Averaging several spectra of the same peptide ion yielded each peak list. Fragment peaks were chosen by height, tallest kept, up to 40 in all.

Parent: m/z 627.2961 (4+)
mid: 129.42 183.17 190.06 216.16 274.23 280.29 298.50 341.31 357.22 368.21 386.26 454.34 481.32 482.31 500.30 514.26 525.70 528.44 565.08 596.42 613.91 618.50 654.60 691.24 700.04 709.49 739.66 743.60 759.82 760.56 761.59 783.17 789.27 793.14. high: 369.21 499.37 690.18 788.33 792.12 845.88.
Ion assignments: 792.12 = y15²⁺, 499.37 = b4, 369.21 = b3-NH3, 386.26 = b3, 596.42 = b5, 743.60 = y14²⁺, 481.32 = b4-H2O, 454.34 = y4, 341.31 = y3, 709.49 = b6, 368.21 = b3-H2O, 700.04 = y13²⁺, 613.91 = y11²⁺, 500.30 = b4 iso1
Sequences that fit:
1. QEQIPLSQPSGDTANDSM(ox)HLGHK [99%]
Modifications: oxidation on M18
Formula: C103H164N32O39S
Backbone bonds with an ion: 10 of 22
Order not fixed by the main ion series: Q1-Q3, S7-Q8, G11-D12, T13-H19, G21-K23

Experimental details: The sample under study is from Zea mays. The fragments were produced by HCD. Low-resolution MS/MS; allow 0.5 m/z on fragment masses.